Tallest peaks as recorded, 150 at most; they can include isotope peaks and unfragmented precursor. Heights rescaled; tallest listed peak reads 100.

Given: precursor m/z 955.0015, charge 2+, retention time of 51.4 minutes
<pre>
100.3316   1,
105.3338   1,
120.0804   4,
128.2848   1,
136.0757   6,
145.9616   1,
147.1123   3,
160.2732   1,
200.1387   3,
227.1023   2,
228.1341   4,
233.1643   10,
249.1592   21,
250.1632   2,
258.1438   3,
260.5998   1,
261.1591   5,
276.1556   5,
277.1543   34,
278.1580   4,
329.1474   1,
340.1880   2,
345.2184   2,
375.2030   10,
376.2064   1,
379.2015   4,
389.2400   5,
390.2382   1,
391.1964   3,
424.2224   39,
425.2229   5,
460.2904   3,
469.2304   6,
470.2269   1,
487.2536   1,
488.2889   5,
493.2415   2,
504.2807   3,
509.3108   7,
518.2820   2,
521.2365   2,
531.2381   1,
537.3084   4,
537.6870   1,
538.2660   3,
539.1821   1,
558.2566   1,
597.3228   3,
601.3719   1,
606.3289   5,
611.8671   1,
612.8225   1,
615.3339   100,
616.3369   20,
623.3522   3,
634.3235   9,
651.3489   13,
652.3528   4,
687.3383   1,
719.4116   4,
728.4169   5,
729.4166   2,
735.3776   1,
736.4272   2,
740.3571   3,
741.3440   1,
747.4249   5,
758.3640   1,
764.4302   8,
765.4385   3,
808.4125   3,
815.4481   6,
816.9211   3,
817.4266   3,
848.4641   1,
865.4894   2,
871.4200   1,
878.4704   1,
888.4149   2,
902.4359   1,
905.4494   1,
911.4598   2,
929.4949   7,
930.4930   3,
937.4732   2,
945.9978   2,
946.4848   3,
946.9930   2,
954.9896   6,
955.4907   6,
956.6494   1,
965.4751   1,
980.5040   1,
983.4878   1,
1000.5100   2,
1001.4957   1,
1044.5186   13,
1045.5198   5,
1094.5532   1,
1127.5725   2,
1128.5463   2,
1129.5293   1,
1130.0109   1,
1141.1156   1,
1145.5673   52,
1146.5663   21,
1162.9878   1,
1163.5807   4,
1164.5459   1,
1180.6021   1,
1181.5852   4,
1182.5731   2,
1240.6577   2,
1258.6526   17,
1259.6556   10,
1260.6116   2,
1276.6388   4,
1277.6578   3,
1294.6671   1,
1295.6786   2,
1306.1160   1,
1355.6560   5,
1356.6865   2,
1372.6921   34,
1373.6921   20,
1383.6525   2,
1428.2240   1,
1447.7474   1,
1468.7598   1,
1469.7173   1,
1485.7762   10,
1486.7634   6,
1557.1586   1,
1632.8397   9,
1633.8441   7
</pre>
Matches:
1. YIFINITDNSIPELEK - very strong, 99%
Modifications: none
Formula: C88H137N19O28
Monoisotopic mass: 1907.9880 Da
Error: +0.2 ppm
Bonds covered: 14 of 15
Peak identities: 120.0804 Imm-F, 136.0757 Imm-Y, 147.1123 y1, 200.1387 int. IN-28, 227.1023 int. PE, 228.1341 int. IN, 233.1643 int. IF-28, 249.1592 a2, 250.1632 a2 isotope, 258.1438 y2-18, 261.1591 int. IF, 276.1556 y2, 277.1543 b2, 278.1580 b2 isotope, 340.1880 int. IPE, 375.2030 int. FIN, 376.2064 int. FIN isotope, 389.2400 y3, 424.2224 b3, 425.2229 b3 isotope, 469.2304 int. PELE, 488.2889 int. IFIN, 509.3108 a4, 518.2820 y4, 537.3084 b4, 597.3228 y5-18, 615.3339 y5, 616.3369 y5 isotope, 623.3522 a5, 634.3235 b5-17, 651.3489 b5, 652.3528 b5 isotope, 728.4169 y6, 729.4166 y6 isotope, 764.4302 b6, 765.4385 b6 isotope, 808.4125 y14-17^2, 815.4481 y7, 816.9211 y14^2, 817.4266 y14^2 isotope, 848.4641 b7-17, 865.4894 b7, 929.4949 y8, 930.4930 y8 isotope, 945.9978 p-18^2, 946.4848 p-17^2, 946.9930 p-17^2 isotope, 980.5040 b8, 1044.5186 y9, 1045.5198 y9 isotope, 1094.5532 b9, 1128.5463 y10-17, 1145.5673 y10, 1146.5663 y10 isotope, 1163.5807 b10-18, 1164.5459 b10-17, 1181.5852 b10, 1258.6526 y11, 1259.6556 y11 isotope, 1276.6388 b11-18, 1294.6671 b11, 1295.6786 b11 isotope, 1355.6560 y12-17, 1372.6921 y12, 1373.6921 y12 isotope, 1468.7598 y13-17, 1485.7762 y13, 1632.8397 y14, 1633.8441 y14 isotope

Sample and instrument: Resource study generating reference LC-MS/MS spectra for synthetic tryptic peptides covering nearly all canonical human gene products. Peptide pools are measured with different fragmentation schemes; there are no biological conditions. Sample conditions: run type: standard. Fragmentation = HCD. No biological sample was used; the peptides were synthesised.